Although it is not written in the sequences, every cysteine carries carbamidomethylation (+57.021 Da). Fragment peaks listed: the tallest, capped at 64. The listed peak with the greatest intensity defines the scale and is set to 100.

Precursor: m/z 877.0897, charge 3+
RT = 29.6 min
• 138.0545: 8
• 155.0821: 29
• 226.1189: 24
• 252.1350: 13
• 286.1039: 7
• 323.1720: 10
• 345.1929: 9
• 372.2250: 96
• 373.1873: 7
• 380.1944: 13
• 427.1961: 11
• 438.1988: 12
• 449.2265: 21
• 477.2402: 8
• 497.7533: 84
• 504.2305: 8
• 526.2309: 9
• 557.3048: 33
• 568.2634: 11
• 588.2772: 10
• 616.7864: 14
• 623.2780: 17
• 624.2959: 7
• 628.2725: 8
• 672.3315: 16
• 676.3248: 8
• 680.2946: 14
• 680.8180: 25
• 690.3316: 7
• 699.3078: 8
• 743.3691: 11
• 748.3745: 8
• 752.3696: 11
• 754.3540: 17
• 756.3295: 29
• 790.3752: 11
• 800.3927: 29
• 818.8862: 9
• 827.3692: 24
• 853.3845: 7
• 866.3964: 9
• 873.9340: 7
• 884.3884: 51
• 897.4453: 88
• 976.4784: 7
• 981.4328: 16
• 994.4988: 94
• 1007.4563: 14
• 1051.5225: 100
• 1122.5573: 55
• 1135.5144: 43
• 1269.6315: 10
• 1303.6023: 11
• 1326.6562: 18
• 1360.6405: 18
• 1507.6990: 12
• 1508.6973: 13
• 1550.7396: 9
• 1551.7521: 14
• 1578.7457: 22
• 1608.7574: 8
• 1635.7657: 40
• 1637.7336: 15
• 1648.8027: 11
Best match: GAP(+15.99)GDRGEAGPPGPAGFAGPPGADGQPGAK (0.55); alternatively anything else (0.45)
Annotated peaks:
• 138.0545: 8 n/a
• 155.0821: 29 GP internal
• 226.1189: 24 QP internal
• 252.1350: 13 GPP internal
• 286.1039: 7 P(+15.99)GD internal
• 323.1720: 10 AGPP internal
• 345.1929: 9 n/a
• 372.2250: 96 y4+
• 373.1873: 7 PAGF internal
• 380.1944: 13 PGPAG internal
• 427.1961: 11 n/a
• 438.1988: 12 PPGAD internal
• 449.2265: 21 y10++
• 477.2402: 8 n/a
• 497.7533: 84 y11++
• 504.2305: 8 n/a
• 526.2309: 9 PGADGQ internal
• 557.3048: 33 y6+
• 568.2634: 11 b13++
• 588.2772: 10 n/a
• 616.7864: 14 b14++
• 623.2780: 17 n/a
• 624.2959: 7 n/a
• 628.2725: 8 P(+15.99)GDRGE internal
• 672.3315: 16 y7+
• 676.3248: 8 n/a
• 680.2946: 14 n/a
• 680.8180: 25 b16++
• 690.3316: 7 y16-H2O++
• 699.3078: 8 n/a
• 743.3691: 11 y8+
• 748.3745: 8 n/a
• 752.3696: 11 n/a
• 754.3540: 17 b17++
• 756.3295: 29 b8+
• 790.3752: 11 n/a
• 800.3927: 29 y9+
• 818.8862: 9 n/a
• 827.3692: 24 b9+
• 853.3845: 7 n/a
• 866.3964: 9 n/a
• 873.9340: 7 n/a
• 884.3884: 51 b10+
• 897.4453: 88 y10+
• 976.4784: 7 y11-H2O+
• 981.4328: 16 b11+
• 994.4988: 94 y11+
• 1007.4563: 14 n/a
• 1051.5225: 100 y12+
• 1122.5573: 55 y13+
• 1135.5144: 43 b13+
• 1269.6315: 10 y14+
• 1303.6023: 11 b15+
• 1326.6562: 18 y15+
• 1360.6405: 18 b16+
• 1507.6990: 12 b17+
• 1508.6973: 13 b17+ isotope
• 1550.7396: 9 a18+
• 1551.7521: 14 y18+
• 1578.7457: 22 b18+
• 1608.7574: 8 n/a
• 1635.7657: 40 b19+
• 1637.7336: 15 n/a
• 1648.8027: 11 y19+

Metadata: The biological source of the sample is Mus musculus. Protease used: trypsin. Spectra were recorded on Q Exactive using HCD fragmentation.